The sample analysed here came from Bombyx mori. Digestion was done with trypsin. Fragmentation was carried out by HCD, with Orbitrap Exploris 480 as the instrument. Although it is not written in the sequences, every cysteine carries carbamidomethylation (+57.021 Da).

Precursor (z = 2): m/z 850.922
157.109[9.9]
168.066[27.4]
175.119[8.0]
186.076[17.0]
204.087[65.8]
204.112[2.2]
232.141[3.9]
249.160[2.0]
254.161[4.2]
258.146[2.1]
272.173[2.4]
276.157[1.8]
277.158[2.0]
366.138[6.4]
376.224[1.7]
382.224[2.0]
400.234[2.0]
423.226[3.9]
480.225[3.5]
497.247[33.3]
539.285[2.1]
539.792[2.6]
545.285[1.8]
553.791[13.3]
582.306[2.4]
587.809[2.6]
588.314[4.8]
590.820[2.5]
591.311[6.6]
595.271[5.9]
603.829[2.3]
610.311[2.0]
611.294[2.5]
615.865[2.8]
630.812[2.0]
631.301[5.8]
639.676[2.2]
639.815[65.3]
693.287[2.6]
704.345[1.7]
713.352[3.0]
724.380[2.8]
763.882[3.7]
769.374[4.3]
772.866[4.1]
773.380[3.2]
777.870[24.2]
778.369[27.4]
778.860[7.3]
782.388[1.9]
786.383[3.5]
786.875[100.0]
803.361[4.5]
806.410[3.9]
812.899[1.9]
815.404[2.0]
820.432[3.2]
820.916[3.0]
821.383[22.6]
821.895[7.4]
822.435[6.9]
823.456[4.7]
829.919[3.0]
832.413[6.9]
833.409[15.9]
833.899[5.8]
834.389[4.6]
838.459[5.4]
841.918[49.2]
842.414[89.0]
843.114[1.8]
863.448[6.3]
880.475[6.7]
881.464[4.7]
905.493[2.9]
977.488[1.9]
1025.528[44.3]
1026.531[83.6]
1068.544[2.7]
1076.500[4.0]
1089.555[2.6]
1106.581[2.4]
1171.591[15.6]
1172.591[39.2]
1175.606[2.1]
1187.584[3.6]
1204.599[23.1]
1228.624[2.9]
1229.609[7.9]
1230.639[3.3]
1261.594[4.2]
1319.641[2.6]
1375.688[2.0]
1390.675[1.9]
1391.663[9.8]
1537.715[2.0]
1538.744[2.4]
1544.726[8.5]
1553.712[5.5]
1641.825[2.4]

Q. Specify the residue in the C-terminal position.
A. Lysine, written K.

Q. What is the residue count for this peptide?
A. A total of 14 residues.

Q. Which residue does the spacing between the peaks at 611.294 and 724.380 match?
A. The residue mass of leucine or isoleucine (L/I) is 113.084, which matches the gap of 113.086.

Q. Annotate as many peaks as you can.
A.
prec-NH3(2+)	842.41
b11(2+)	639.82
prec-H2O(2+)	841.92
b4	497.25
b13(2+) isotope	778.37
b13(2+)	777.87
y10	1204.60
y7	821.38
b9(2+)	553.79
y13	1544.73
b7	880.48
b7-NH3	863.45
y5	595.27
b11-NH3(2+)	631.30
y7-H2O	803.36
b13-NH3(2+)	769.37
b11-NH3	1261.59
b2	254.16
y13(2+)	772.87
y3	423.23
y13-H2O(2+)	763.88
y10-NH3	1187.58
b4-NH3	480.23
b12(2+)	713.35
b6	724.38
y11	1319.64
b9-NH3	1089.56
b5	611.29
b10(2+)	582.31
b9	1106.58
y2-H2O	258.15
b3	382.22
b11-H2O(2+)	630.81
b13-NH3	1537.72
y8	977.49
b9-NH3(2+)	545.29
y2	276.16
b12-H2O(2+)	704.35

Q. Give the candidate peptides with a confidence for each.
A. RPQDNLRPEGDFEK
Chance of being right: 99%

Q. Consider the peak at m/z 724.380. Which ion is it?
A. You are looking at b6 at m/z 724.380, which corresponds to the first 6 residues (RPQDNL), charge 1+.

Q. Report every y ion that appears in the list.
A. y2, y3, y5, y7, y8, y10, y11 and y13.

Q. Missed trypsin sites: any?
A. Count: 0.

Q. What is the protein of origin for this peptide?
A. Titin (A0A8R2R2V0), residues 1414 to 1427 (not unique: other genes encoding it, 1).